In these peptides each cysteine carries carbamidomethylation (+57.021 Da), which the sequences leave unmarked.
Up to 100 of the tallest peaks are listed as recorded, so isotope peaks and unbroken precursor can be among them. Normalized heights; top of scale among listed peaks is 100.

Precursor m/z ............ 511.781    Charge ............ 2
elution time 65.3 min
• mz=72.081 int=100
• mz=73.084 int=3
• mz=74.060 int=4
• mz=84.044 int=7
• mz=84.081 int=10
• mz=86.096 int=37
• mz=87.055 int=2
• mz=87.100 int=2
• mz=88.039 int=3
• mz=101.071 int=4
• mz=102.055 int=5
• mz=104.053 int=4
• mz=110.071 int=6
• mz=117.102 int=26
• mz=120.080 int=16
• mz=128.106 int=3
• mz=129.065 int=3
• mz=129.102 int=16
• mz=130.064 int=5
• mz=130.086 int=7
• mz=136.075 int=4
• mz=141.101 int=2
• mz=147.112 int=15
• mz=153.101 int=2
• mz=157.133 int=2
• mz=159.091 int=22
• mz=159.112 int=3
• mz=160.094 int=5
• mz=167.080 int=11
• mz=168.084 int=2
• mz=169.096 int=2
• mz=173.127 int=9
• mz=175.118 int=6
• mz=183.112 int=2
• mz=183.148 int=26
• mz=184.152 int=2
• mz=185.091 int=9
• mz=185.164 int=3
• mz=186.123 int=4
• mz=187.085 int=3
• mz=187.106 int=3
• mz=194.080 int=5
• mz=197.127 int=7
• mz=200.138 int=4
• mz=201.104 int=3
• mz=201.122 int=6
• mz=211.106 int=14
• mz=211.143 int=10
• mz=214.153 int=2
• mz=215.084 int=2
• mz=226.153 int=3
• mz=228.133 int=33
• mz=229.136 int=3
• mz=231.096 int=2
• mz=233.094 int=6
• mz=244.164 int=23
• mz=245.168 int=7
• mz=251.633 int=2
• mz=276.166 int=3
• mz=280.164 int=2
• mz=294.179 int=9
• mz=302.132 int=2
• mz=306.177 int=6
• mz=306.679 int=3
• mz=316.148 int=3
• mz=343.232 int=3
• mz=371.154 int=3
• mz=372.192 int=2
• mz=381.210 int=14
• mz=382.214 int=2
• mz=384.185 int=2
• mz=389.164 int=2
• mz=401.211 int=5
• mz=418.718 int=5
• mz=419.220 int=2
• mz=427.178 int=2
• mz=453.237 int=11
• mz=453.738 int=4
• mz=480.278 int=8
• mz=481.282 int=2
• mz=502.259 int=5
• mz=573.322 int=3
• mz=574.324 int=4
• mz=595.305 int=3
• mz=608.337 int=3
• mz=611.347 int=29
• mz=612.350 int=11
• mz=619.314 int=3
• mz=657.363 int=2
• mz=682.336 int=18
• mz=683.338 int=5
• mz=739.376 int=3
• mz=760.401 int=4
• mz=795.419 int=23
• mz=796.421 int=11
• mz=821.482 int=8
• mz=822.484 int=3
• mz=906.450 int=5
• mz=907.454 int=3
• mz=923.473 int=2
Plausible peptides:
* VQISDVSFK | 99%
Matched intensity: 55% | Backbone bonds with an ion: 8 of 8 | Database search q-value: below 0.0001 | Organism: Sparus aurata | Measured neutral mass: 1021.547 Da | Residues whose order the peaks leave open: none
Fragment matches: 72.08 [imm(V)], 73.08 [imm(V) isotope], 84.04 [imm(Q-NH3)], 84.08 [imm(K-NH3)], 86.10 [imm(L/I)], 87.10 [imm(L/I) isotope], 88.04 [imm(D)], 101.07 [imm(Q)], 120.08 [imm(F)], 129.10 [y1-H2O+], 130.09 [y1-NH3+], 147.11 [y1+], 159.11 [VS-CO internal], 169.10 [VS-H2O internal], 173.13 [IS-CO internal], 183.11 [IS-H2O internal], 187.11 [VS internal], 200.14 [a2+], 201.12 [IS internal], 211.11 [b2-NH3+], 228.13 [b2+], 229.14 [b2+ isotope], 276.17 [y2-H2O+], 294.18 [y2+], 302.13 [SDV internal], 316.15 [ISD internal], 381.21 [y3+], 382.21 [y3+ isotope], 389.16 [SDVS internal], 453.24 [y8-H2O++], 453.74 [y8-H2O++ isotope], 480.28 [y4+], 481.28 [y4+ isotope], 595.31 [y5+], 682.34 [y6+], 683.34 [y6+ isotope], 795.42 [y7+], 796.42 [y7+ isotope], 906.45 [y8-NH3+], 907.45 [y8-NH3+ isotope], 923.47 [y8+]

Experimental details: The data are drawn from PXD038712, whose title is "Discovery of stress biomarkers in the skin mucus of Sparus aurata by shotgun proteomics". The biological material was derived from Sparus aurata. Conditions of this sample: material: skin mucus; treatment: hypoxia. Protein cleavage by trypsin. Measured on Q Exactive.